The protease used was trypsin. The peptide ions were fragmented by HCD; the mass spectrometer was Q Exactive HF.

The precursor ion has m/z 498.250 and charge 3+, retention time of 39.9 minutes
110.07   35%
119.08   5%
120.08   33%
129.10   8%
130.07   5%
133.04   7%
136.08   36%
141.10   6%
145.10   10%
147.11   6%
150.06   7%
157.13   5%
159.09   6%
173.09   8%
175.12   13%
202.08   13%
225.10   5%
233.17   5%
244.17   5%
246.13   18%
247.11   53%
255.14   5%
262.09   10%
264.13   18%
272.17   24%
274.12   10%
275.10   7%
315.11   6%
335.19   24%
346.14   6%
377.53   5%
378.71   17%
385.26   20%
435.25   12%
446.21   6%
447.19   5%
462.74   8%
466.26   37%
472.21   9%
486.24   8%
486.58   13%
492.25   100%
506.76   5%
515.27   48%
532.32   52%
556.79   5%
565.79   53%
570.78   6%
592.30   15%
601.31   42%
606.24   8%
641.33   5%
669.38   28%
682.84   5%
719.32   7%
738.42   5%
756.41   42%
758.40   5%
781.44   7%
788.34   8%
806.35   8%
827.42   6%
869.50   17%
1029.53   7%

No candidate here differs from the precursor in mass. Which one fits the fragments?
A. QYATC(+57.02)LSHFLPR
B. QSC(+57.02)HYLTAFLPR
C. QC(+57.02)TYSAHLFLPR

Final answer: A, QYATC(+57.02)LSHFLPR. b and y ions matched to peaks: 15 for A, 5 for B and 5 for C.

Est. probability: 99%
Labelled peaks:
* 110.07 = immonium H
* 120.08 = immonium F
* 133.04 = immonium C(cam)
* 136.08 = immonium Y
* 145.10 = int(AT-CO)
* 173.09 = int(AT)
* 175.12 = y1
* 225.10 = int(SH)
* 255.14 = y2-NH3
* 262.09 = int(TC(+57.02))
* 264.13 = a2
* 272.17 = y2
* 274.12 = b2-H2O
* 275.10 = b2-NH3
* 335.19 = y5++
* 346.14 = b3-NH3
* 377.53 = y9+++
* 378.71 = y6++
* 385.26 = y3
* 435.25 = y7++
* 446.21 = b4-H2O
* 447.19 = b4-NH3
* 472.21 = b8-H2O++
* 492.25 = parent-H2O+++
* 506.76 = y8-NH3++
* 515.27 = y8++
* 532.32 = y4
* 556.79 = y9-H2O++
* 565.79 = y9++
* 592.30 = y10-H2O++
* 601.31 = y10++
* 606.24 = b5-H2O
* 669.38 = y5
* 682.84 = y11++
* 719.32 = b6-H2O
* 756.41 = y6
* 806.35 = b7-H2O
* 869.50 = y7
* 1029.53 = y8